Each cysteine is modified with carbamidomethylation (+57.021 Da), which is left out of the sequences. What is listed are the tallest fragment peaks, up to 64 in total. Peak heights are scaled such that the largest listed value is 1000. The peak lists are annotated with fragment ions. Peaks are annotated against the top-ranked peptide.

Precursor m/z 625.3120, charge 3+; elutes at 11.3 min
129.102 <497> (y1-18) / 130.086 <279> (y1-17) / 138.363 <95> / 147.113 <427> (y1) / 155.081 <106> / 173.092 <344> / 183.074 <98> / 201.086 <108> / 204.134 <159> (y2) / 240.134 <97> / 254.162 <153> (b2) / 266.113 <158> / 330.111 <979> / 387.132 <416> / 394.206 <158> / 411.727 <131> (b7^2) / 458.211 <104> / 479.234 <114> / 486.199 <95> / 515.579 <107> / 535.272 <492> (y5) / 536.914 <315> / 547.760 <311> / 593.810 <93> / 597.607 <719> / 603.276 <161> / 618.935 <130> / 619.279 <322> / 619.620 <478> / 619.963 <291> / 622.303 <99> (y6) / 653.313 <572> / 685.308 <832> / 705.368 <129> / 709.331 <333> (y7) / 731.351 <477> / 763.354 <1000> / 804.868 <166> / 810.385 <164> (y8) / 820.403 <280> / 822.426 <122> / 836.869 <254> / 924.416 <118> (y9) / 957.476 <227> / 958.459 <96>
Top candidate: RPKPIDDQNTSSTTEGK
Posterior probability: 99%
Chemical formula: C76H128N24O31 | Bond coverage: 9 of 16 | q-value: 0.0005 | Taxon: Nasonia vitripennis | Neutral mass: 1872.914 Da

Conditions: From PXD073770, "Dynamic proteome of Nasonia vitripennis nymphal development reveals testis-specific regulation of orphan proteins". The sample was prepared from Nasonia vitripennis. Peptides were produced with trypsin as the protease. The experiment used Q Exactive HF as its mass spectrometer.